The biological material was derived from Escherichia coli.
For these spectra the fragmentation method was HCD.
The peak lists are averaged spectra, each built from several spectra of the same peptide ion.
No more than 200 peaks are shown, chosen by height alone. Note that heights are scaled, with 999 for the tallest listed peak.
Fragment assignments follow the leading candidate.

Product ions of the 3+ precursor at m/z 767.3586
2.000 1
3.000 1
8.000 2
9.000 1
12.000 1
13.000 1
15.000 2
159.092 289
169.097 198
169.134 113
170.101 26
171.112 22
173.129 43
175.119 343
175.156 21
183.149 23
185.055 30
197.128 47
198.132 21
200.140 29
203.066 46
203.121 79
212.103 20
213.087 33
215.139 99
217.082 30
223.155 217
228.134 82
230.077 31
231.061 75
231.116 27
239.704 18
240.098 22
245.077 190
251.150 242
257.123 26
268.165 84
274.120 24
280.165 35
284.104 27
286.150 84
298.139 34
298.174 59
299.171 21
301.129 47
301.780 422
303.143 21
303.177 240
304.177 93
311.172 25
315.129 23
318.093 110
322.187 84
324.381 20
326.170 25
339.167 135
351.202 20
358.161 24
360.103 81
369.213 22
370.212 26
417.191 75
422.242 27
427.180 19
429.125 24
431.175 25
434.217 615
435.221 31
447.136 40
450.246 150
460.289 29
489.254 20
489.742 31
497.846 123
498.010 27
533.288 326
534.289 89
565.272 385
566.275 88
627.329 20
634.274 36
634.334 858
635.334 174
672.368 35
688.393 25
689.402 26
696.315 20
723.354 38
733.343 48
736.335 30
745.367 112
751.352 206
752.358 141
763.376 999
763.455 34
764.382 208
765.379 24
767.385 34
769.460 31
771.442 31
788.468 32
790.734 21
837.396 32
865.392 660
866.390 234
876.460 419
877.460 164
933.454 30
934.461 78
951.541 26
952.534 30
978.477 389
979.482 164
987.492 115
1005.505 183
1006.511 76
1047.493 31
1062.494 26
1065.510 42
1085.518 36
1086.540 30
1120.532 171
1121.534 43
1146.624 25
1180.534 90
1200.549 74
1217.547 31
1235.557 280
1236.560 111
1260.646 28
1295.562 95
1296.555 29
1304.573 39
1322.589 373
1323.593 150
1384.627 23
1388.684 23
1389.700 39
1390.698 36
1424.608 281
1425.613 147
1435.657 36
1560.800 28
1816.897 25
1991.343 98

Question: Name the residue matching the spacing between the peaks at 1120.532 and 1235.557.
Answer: Delta = 115.025; match: aspartate (D) (residue mass 115.027).

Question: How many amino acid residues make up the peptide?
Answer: A total of 19 residues.

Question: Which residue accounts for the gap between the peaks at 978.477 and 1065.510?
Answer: The step is 87.033; serine (S) has residue mass 87.032 and matches it.

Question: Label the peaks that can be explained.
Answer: 175.119: y1; 303.177: y2; 434.217: y3; 533.288: y4; 634.334: y5; 763.376: y6; 876.460: y7; 1005.505: y8; 1120.532: y9; 1235.557: y10; 1322.589: y11; 251.150: b2; 322.187: b3; 450.246: b4; 565.272: b5; 751.352: b6; 865.392: b7; 978.477: b8; 489.742: b8++; 1065.510: b9; 1180.534: b10; 1295.562: b11; 1424.608: b12; 286.150: y2-NH3; 417.191: y3-NH3; 745.367: y6-H2O; 987.492: y8-H2O; 1217.547: y10-H2O; 1304.573: y11-H2O; 733.343: b6-H2O; 1047.493: b9-H2O; 223.155: a2; 723.354: a6; 837.396: a7; 185.055: internal SD-H2O; 200.140: internal NL-CO; 203.066: internal SD; 203.121: internal VM-CO; 217.082: internal DE-CO; 228.134: internal NL; 231.061: internal DD; 231.116: internal VM; 245.077: internal DE; 301.129: internal WN; 315.129: internal AQD; 318.093: internal SDD; 358.161: internal DEL; 360.103: internal DDE; 431.175: internal LSDD; 447.136: internal SDDE; 159.092: immonium W; 304.177: y2 13C; 435.221: y3 13C; 534.289: y4 13C; 566.275: b5 13C; 635.334: y5 13C; 752.358: b6 13C; 764.382: y6 13C; 765.379: y6 13C2; 866.390: b7 13C; 877.460: y7 13C; 979.482: b8 13C; 1006.511: y8 13C; 1121.534: y9 13C; 1236.560: y10 13C; 1296.555: b11 13C; 1323.593: y11 13C; 1425.613: b12 13C

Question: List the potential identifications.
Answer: HIAQDWNLSDDELETVMQR
How sure: firm, 99%
Runners-up: none

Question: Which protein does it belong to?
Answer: Uncharacterized protein YubJ (yubJ, P0C243), residues 35 to 53.

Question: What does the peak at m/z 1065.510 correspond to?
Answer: The peak at m/z 1065.510 belongs to b9, i.e. the first 9 residues (HIAQDWNLS), charge 1+.

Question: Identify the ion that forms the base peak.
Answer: The ion observed at m/z 763.376 is y6. It represents the last 6 residues (ETVMQR), charge 1+.